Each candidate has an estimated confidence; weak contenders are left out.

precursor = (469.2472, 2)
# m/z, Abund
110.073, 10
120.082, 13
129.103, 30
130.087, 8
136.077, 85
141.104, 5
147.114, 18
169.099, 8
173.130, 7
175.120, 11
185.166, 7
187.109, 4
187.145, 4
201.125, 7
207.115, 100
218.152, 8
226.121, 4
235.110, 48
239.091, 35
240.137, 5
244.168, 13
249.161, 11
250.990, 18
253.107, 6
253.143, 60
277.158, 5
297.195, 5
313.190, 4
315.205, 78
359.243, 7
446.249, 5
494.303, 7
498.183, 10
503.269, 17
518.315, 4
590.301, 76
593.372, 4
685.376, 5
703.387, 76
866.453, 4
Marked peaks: 147.11 -> y1 +K | 218.15 -> y2 +A | 315.21 -> y3 +P | 446.25 -> y4 +M | 503.27 -> y5 +G | 590.30 -> y6 +S | 703.39 -> y7 +L | 866.45 -> y8 +Y | 235.11 -> b2 +AY | 129.10 -> y1-H2O | 130.09 -> y1-NH3 | 201.13 -> y2-NH3 | 297.20 -> y3-H2O | 685.38 -> y7-H2O | 207.12 -> a2 | 141.10 -> int PA-CO | 169.10 -> int PA | 249.16 -> int YL-CO | 277.16 -> int YL | 136.08 -> imm. Y
Best candidate: AYLSGMPAK
Reliability: 99%
Calculated monoisotopic mass: 936.4739 Da
Precursor error: +6.3 ppm
Matched intensity: 72%
Cleavages seen: 8 of 8
Source protein: Large proline-rich protein BAG6 (BAG6, P46379)
Protein positions: 1041-1049
Protein's organism: Homo sapiens
Observed mass: 936.480 Da
Order taken from the database: none

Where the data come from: The sample was taken from Homo sapiens. Ions fragmented via HCD.